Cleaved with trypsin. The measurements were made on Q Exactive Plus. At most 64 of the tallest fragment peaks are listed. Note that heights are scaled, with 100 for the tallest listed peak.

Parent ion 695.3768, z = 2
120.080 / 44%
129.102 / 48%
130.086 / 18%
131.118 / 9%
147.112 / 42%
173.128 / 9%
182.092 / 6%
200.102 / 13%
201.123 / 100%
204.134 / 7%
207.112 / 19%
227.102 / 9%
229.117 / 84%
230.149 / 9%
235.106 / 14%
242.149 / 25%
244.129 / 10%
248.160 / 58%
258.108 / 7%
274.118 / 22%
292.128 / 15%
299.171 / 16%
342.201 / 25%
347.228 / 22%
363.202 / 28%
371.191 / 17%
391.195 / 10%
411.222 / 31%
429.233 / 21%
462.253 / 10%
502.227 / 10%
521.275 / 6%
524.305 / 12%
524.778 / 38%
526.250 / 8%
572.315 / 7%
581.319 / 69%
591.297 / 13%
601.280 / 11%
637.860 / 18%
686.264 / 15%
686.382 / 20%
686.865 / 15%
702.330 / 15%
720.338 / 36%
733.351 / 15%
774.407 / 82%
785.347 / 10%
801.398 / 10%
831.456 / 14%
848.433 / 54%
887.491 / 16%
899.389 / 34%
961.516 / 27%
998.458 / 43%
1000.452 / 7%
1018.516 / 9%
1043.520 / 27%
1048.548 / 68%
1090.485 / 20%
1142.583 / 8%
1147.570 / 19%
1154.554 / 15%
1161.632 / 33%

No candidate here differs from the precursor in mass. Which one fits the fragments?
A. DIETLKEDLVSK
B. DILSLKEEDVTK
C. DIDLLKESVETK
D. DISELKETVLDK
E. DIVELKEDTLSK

Which one? B, DILSLKEEDVTK. Matched b and y ion counts: 5 for A, 18 for B, 7 for C, 6 for D and 7 for E.

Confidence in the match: 99%
Peak annotations:
| m/z | ion |
|---|---|
| 147.112 | y1 |
| 248.160 | y2 |
| 347.228 | y3 |
| 462.253 | y4 |
| 591.297 | y5 |
| 720.338 | y6 |
| 848.433 | y7 |
| 961.516 | y8 |
| 1048.548 | y9 |
| 524.778 | y9(2+) |
| 1161.632 | y10 |
| 581.319 | y10(2+) |
| 637.860 | y11(2+) |
| 229.117 | b2 |
| 342.201 | b3 |
| 429.233 | b4 |
| 1043.520 | b9 |
| 1142.583 | b10 |
| 129.102 | y1-18 |
| 130.086 | y1-17 |
| 230.149 | y2-18 |
| 702.330 | y6-18 |
| 572.315 | y10-18(2+) |
| 411.222 | b4-18 |
| 524.305 | b5-18 |
| 201.123 | a2 |
| 686.865 | prec-17(2+) |
Further peaks fit a co-eluting peptide: FSGVVNVC(cam)YDTK (2+), giving b2 235.106, b3 292.128, b4 391.195, y4 526.250, y6 785.347, y7 899.389, y8 998.458, y10 1154.554